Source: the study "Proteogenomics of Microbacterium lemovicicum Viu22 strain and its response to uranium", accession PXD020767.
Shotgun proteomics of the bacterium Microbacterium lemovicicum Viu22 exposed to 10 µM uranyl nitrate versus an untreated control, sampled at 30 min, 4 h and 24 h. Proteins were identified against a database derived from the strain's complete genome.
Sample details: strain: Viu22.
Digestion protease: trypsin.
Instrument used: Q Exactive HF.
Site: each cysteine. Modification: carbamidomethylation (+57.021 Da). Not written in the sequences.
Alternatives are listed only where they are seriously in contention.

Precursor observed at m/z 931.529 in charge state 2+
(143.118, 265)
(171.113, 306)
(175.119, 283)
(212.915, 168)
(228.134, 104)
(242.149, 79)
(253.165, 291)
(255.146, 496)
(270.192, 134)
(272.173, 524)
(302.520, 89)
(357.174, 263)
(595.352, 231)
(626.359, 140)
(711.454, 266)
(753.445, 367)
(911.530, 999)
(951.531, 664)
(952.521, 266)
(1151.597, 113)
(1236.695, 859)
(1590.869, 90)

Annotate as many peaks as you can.
a_2	143.118
b_2	171.113
y_1	175.119
VQ internal	228.134
b_3	242.149
y_2-NH3	255.146
IR internal	270.192
y_2	272.173
b_4	357.174
y_5-NH3	595.352
b_6	626.359
y_6	711.454
y_13++	753.445
y_8	911.530
b_9	951.531
b_11	1151.597
y_11	1236.695
b_15	1590.869

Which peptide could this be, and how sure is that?
GLADIRPLDAEVQVIPR
Match confidence: 99%

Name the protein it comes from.
Polyribonucleotide nucleotidyltransferase (pnp, A0A147F1T9, Microbacterium testaceum), residues 357 to 373 (other genes whose proteins hold it: 1).

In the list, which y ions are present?
y1, y2, y6, y8, y11 and y13.

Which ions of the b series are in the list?
b2, b3, b4, b6, b9, b11 and b15.

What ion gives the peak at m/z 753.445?
The signal at m/z 753.445 is annotated y_13++: the last 13 residues (IRPLDAEVQVIPR), charge 2+.